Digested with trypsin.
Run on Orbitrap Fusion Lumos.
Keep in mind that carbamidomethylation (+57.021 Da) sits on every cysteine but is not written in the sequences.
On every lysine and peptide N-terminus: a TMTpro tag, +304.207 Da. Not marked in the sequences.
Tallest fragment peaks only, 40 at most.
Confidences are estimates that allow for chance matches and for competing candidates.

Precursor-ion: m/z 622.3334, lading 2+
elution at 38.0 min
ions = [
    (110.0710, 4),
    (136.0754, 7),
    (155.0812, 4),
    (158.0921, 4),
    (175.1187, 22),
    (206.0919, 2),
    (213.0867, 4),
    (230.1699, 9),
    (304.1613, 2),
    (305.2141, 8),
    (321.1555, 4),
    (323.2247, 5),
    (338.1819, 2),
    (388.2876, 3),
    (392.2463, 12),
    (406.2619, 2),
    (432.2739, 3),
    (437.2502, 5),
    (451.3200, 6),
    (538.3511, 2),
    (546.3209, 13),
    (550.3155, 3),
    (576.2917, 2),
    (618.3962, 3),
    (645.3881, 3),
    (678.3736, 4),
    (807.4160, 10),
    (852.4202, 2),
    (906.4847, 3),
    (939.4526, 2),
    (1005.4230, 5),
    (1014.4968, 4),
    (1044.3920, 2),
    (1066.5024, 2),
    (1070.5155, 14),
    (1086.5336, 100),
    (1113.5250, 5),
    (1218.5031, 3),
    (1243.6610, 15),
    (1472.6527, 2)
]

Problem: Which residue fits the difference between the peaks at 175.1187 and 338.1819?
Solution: The gap amounts to 163.0632; the matching residue is tyrosine (Y) at residue mass 163.0633.

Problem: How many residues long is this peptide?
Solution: Residues: 9.

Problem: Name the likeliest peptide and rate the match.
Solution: SSAAGEVYR
Conf.: 0.99

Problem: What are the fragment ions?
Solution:
175.1187 y1
1243.6610 prec
392.2463 b1
807.4160 b6
305.2141 whole tag
136.0754 imm. Y
437.2502 y3
321.1555 y2-NH3
158.0921 y1-NH3
678.3736 b5
906.4847 b7
550.3155 b3
852.4202 y8
338.1819 y2

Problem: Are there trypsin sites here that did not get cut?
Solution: None were missed.

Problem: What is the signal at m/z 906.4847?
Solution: The m/z 906.4847 peak is b7, meaning the first 7 residues (SSAAGEV), charge 1+.

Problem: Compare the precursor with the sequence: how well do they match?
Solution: Calculated m/z: 622.3337; error: -0.5 ppm.